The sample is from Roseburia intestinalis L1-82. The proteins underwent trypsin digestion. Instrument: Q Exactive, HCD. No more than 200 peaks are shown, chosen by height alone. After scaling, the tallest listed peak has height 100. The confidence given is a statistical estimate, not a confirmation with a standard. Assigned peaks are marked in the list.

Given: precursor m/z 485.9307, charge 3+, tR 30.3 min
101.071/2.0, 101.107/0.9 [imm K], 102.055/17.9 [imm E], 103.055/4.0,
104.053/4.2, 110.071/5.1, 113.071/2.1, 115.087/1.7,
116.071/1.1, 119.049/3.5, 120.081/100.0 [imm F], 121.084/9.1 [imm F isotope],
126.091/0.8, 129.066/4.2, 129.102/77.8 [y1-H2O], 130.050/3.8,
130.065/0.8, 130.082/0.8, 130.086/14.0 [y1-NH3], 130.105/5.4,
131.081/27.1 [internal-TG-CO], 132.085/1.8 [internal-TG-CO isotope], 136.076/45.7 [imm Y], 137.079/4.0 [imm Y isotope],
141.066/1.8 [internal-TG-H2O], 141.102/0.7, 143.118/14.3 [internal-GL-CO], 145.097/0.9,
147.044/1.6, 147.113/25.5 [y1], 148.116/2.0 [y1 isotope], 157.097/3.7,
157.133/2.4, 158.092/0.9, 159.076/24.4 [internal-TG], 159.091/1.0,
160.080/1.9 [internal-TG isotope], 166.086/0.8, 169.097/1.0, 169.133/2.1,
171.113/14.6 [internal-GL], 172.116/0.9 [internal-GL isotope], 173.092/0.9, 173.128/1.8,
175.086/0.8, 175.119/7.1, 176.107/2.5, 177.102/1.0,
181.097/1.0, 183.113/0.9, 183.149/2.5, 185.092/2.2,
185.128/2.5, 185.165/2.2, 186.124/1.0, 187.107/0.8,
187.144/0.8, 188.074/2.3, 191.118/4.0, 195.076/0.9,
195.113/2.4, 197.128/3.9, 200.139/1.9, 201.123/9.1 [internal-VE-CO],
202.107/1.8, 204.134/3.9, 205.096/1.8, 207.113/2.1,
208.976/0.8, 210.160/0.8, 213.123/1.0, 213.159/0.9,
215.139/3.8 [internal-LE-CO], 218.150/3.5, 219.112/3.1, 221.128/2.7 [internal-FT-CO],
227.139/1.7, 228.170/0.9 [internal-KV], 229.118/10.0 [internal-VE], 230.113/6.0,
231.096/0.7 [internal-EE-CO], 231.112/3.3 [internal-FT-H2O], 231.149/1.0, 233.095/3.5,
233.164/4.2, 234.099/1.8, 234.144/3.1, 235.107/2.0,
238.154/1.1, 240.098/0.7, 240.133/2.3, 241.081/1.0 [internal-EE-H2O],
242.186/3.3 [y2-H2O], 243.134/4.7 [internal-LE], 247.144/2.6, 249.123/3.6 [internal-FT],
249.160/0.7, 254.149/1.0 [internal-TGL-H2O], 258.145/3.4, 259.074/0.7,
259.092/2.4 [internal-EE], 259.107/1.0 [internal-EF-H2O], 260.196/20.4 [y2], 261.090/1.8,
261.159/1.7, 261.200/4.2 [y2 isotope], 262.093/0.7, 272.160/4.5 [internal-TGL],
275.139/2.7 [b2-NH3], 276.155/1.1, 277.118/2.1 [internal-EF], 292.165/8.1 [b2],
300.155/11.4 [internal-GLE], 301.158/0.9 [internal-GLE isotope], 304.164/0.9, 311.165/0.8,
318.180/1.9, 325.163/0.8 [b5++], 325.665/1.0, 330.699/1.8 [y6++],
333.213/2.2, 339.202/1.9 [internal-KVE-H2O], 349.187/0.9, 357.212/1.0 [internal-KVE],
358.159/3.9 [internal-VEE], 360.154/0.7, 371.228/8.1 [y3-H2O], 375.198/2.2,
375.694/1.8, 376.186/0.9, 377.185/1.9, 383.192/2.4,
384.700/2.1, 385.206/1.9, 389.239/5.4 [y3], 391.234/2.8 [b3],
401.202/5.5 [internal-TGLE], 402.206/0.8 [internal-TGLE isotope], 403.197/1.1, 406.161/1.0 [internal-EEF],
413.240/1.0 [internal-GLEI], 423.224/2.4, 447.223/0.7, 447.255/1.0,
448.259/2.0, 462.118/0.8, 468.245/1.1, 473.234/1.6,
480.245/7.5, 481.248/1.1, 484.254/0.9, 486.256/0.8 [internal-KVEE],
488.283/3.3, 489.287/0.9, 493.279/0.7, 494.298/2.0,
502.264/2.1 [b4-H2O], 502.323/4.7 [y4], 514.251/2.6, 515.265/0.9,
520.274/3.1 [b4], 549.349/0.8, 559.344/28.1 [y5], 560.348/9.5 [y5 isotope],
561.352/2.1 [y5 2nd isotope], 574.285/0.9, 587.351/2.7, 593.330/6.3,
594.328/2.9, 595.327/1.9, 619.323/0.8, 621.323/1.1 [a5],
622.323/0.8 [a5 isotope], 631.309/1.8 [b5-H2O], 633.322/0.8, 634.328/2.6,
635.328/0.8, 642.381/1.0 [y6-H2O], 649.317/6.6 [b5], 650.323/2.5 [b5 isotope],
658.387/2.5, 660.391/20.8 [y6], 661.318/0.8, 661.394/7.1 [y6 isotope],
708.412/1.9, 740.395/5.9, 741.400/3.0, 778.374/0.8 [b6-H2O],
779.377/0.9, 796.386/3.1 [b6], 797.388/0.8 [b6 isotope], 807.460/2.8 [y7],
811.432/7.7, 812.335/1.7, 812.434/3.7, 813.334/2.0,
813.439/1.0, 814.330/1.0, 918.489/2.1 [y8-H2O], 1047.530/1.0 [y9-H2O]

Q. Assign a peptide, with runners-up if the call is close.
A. YKVEEFTGLEIK
Estimated confidence: confident, 99%
Runners-up: none close

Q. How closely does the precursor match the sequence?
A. Calculation gives m/z 485.9292, hence an error of +3.1 ppm.

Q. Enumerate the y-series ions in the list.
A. y1, y2, y3, y4, y5, y6 and y7.

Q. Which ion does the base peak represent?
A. At m/z 120.081 the ion is imm F, which denotes the immonium ion of phenylalanine.